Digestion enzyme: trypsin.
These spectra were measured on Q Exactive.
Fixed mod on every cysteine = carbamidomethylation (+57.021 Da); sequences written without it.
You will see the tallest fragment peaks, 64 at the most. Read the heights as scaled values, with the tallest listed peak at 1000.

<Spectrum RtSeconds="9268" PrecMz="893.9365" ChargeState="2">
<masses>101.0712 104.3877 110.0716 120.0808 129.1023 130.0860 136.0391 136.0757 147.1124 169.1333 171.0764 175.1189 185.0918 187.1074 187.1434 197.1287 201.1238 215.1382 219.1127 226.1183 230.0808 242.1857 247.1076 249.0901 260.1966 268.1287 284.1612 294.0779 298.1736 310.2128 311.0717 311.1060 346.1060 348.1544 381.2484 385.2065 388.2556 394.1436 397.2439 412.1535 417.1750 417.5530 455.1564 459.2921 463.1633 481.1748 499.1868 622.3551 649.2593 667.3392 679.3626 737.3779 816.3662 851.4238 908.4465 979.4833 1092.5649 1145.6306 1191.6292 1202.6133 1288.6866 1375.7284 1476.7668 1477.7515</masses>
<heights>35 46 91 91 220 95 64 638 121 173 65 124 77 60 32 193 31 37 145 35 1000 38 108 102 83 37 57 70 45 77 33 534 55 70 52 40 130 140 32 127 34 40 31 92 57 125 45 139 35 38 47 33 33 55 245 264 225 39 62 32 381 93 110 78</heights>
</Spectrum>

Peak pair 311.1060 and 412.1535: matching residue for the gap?
The peaks are 101.0475 apart, matching threonine (T) with residue mass 101.0477.

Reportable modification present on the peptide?
Yes. Modification entry: oxidation on M2.

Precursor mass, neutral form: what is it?
The neutral mass is 1785.858 Da, from (m/z − 1.00728) × 2.

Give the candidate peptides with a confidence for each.
#1 YM(ox)TSPVLAGNDYAGALK (confidence 0.99)

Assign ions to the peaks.
y1 +K 147.11; y2 +L 260.20; y4 +GA 388.26; y5 +A 459.29; y6 +Y 622.36; y7 +D 737.38; y8 +N 851.42; y9 +G 908.45; y10 +A 979.48; y11 +L 1092.56; y12 +V 1191.63; y13 +P 1288.69; y14 +S 1375.73; y15 +T 1476.77; b2 +YM(ox) 311.11; b3 +T 412.15; b4 +S 499.19; y1-H2O 129.10; y1-NH3 130.09; y2-H2O 242.19; y14-H2O(2+) 679.36; b2-CH4SO 247.11; b3-CH4SO 348.15; b3-H2O 394.14; b4-H2O 481.17; int. PV-CO 169.13; int. SP 185.09; int. PV 197.13; int. M(ox)T 249.09; int. SPV 284.16; int. PVL 310.21; int. PVLA 381.25; int. TSPV 385.21; int. SPVL 397.24; immonium Y 136.08